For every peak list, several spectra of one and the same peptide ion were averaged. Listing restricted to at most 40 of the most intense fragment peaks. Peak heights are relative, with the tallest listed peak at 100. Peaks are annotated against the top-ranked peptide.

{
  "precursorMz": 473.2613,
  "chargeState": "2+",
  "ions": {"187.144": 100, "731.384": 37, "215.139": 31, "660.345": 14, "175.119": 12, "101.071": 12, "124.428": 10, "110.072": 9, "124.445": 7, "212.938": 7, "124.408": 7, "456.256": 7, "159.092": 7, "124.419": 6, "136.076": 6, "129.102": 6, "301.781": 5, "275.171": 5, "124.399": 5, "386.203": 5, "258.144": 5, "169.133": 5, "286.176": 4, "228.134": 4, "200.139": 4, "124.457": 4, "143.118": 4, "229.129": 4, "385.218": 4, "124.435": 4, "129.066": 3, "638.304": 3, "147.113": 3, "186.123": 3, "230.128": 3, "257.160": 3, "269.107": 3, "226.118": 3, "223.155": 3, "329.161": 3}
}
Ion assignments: Q immonium 101.071, y1-H2O 129.102, y1 147.113, W immonium 159.092, a2 187.144, b2 215.139, y2-H2O 257.160, y2-NH3 258.144, y2 275.171, b3 286.176, internal AWA 329.161, y3-H2O 385.218, y3-NH3 386.203, y4-H2O 456.256, y5 660.345, y6 731.384
Assignment: TLAWAQQK [high, 99%]
Modified residues: none; Formula: C43H68N12O12; Cleavages seen: 4 of 7; From protein: Bifunctional protein TrpGD (trpGD, P00904); Location: 186-193; Species: Escherichia coli; Order not fixed by the main ion series: T1-L2, W4-Q6

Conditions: Sample species: Escherichia coli. Fragmentation method: HCD.